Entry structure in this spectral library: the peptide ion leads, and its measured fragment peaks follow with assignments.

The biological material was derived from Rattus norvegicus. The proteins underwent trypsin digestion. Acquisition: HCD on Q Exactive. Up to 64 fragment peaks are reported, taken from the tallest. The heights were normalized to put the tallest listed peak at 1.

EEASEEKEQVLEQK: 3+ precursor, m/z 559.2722
147.112	0.40 y(1)
159.077	0.13 int(AS)
175.119	0.19
195.076	0.36
199.071	0.15 int(SE-H2O)
213.086	0.55
217.081	0.20 int(SE)
231.097	0.77 a(2)
235.143	0.18
240.134	0.59
241.081	0.76 b(2)-H2O
257.160	0.49 y(2)-H2O
258.144	0.76 y(2)-NH3
259.092	0.38 b(2)
275.170	0.47 y(2)
312.117	0.18 b(3)-H2O
326.205	0.15
343.161	0.16
369.175	0.18
386.202	0.67 y(3)-H2O
404.216	0.36 y(3)
422.718	0.12
423.216	0.15
423.265	0.15
423.717	0.47
424.154	0.30
436.726	0.14
443.725	0.15
444.226	0.56
446.222	0.53
454.718	0.14
474.258	0.12
493.720	0.18
501.283	0.31 y(8)++
517.297	1.00 y(4)
519.194	0.14
536.707	0.18
542.313	0.20
556.798	0.15 y(9)-H2O++
557.299	0.18 y(9)-H2O++ M+1
565.803	0.55 y(9)++
612.316	0.37
616.363	0.44 y(5)
621.320	0.52 y(10)-H2O++
629.327	0.13
631.288	0.12
665.831	0.16
668.336	0.48
673.840	0.90 y(11)++
674.052	0.15
691.339	0.16
709.357	0.59 y(12)++
716.369	0.13
727.404	0.16 y(6)-NH3
802.350	0.13
855.457	0.16 y(7)-H2O
866.460	0.14
873.455	0.60 y(7)
875.431	0.13
903.994	0.14
1001.550	0.13 y(8)
1599.857	0.14
1717.416	0.25
1717.859	0.21
Match confidence: 99%

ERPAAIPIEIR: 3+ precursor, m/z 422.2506
143.117	0.02
158.092	0.04 y(1)-NH3
172.115	0.02
173.128	0.02
175.119	0.13 y(1)
183.149	0.19 int(IP-CO)
197.127	0.01
207.112	0.01
211.144	0.06 int(IP)
215.138	0.02 int(IE-CO)
217.136	0.04
240.133	0.02 int(PAA)
243.133	0.03 int(IE)
263.142	0.01 b(5)++
269.123	0.08 b(2)-NH3
271.177	0.04 y(2)-NH3
286.151	0.08 b(2)
288.170	0.01
288.202	0.30 y(2)
314.194	0.29 y(5)++
340.186	0.08 int(PIE)
368.240	0.02
382.210	0.02
396.234	0.03 int(RPAA)
399.232	0.01 y(3)-H2O
417.244	0.29 y(3)
426.245	0.03 a(4)
429.246	0.05
454.237	0.09 b(4)
472.287	0.04
479.271	0.01
497.282	0.42 a(5)
497.355	0.01
507.265	0.02 b(5)-H2O
508.255	0.03 b(5)-NH3
525.277	1.00 b(5)
530.328	0.32 y(4)
599.353	0.03
602.381	0.01
609.372	0.01 y(5)-H2O
610.365	0.34 a(6)
627.381	0.93 y(5)
638.360	0.26 b(6)
668.348	0.02
672.402	0.03
743.441	0.01
Match confidence: 99%

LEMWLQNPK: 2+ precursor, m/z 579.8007
147.112	0.42 y(1)
159.091	0.23 immonium W
159.112	0.22
167.019	0.07
169.133	0.24
173.128	0.37
175.119	0.24
181.035	0.07
183.113	0.20
197.128	0.22
200.139	0.35
201.123	0.26
207.112	0.07
213.159	0.07
214.118	0.19
215.138	0.84 a(2)
217.081	0.13
226.082	0.20
243.109	0.10
243.133	0.95 b(2)
244.139	0.10
244.165	0.28 y(2)
249.122	0.07
249.160	0.13
252.109	0.35
258.145	0.13
260.196	0.32
276.155	0.12
277.154	0.18
290.132	0.16
318.125	0.15
320.158	0.36
347.191	0.15
348.191	0.16
358.207	0.20 y(3)
365.192	0.34
387.270	0.15
468.252	0.13 y(4)-H2O
469.236	0.13 y(4)-NH3
486.266	0.20 y(4)
496.232	0.32
516.294	0.19
524.236	0.16
536.337	0.37
597.286	0.07
599.353	0.54 y(5)
625.273	1.00
661.357	0.16
710.378	0.18
735.375	0.25
738.358	0.29
764.322	0.07
767.361	0.14
775.386	0.41
785.428	0.50 y(6)
834.444	0.22
866.412	0.14
874.459	0.18
910.492	0.13
914.420	0.17
915.429	0.18 b(7)
916.466	0.40 y(7)
931.500	0.56
974.496	0.14
Match confidence: 99%

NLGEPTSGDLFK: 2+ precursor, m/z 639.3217
143.118	0.21 int(LG-CO)
147.113	0.14 y(1)
155.118	0.11
157.133	0.19
159.076	0.11
159.091	0.08
159.112	0.20
171.113	0.10 int(LG)
173.128	0.10
175.119	0.09
183.112	0.16
183.149	0.03
185.128	0.07
187.107	0.07
187.144	0.09
199.108	0.03 int(PT)
199.180	0.08
200.139	0.82 a(2)
201.123	0.08
211.107	0.09 b(2)-NH3
215.138	0.07
217.081	0.07
227.175	0.03
228.134	0.56 b(2)
258.145	0.03
268.128	0.07 b(3)-NH3
285.156	0.15 b(3)
294.180	0.09 y(2)
301.150	0.04
310.138	0.03
345.212	0.04
365.184	0.04
387.188	0.07
397.172	0.03 b(4)-NH3
407.265	0.07 y(3)
432.724	0.06 y(8)++
433.228	0.07
456.244	0.11
458.186	0.11 int(PTSGD)
543.277	0.07
571.270	0.07 int(PTSGDL)
579.312	0.07 y(5)
600.329	0.04
616.297	0.03
664.332	0.15
666.342	0.10 y(6)
690.338	0.03
718.342	0.03
767.385	0.10 y(7)
777.400	0.08
800.447	0.04
846.429	0.08 y(8)-H2O
861.425	0.03
864.445	1.00 y(8)
928.511	0.04
935.488	0.03
976.465	0.03 y(9)-NH3
992.500	0.03
993.490	0.04 y(9)
1029.562	0.04
1030.562	0.07
1050.509	0.44 y(10)
1093.551	0.09
1105.478	0.08
Match confidence: 99%